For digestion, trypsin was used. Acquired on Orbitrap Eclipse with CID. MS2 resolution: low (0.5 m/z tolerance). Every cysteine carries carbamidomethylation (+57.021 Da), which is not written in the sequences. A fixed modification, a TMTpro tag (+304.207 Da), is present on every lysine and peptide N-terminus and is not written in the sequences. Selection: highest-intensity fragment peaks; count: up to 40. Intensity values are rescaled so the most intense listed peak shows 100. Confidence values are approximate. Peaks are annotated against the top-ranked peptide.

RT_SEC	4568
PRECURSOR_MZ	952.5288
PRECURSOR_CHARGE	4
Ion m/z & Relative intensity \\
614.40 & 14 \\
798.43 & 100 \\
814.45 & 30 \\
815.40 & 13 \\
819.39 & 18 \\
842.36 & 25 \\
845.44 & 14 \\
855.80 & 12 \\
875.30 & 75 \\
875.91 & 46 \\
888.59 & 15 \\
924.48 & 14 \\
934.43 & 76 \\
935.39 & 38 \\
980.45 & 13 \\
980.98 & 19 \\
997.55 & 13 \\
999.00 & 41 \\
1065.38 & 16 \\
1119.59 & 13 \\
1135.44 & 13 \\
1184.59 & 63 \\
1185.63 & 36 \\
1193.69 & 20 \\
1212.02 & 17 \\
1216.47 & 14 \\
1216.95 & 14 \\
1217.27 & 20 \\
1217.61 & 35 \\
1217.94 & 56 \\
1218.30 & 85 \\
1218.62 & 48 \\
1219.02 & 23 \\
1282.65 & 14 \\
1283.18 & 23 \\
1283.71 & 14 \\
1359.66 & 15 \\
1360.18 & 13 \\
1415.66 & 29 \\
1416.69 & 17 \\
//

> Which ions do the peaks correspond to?
614.40 -> y2, 798.43 -> y13^3, 814.45 -> y4, 815.40 -> y4 iso1, 819.39 -> b5, 842.36 -> b15^3, 855.80 -> y15^3, 875.30 -> b16^3, 888.59 -> y16^3, 924.48 -> b12^2, 934.43 -> b6, 935.39 -> b6 iso1, 980.98 -> y12^2, 1065.38 -> b22^3, 1119.59 -> b23^3, 1135.44 -> y23^3, 1184.59 -> y8, 1185.63 -> y8 iso1, 1283.18 -> y15^2, 1283.71 -> y9, 1415.66 -> b11, 1416.69 -> b11 iso1

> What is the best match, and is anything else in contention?
1. VGENDDPLVGDKPFKVPSADAEYK [0.99]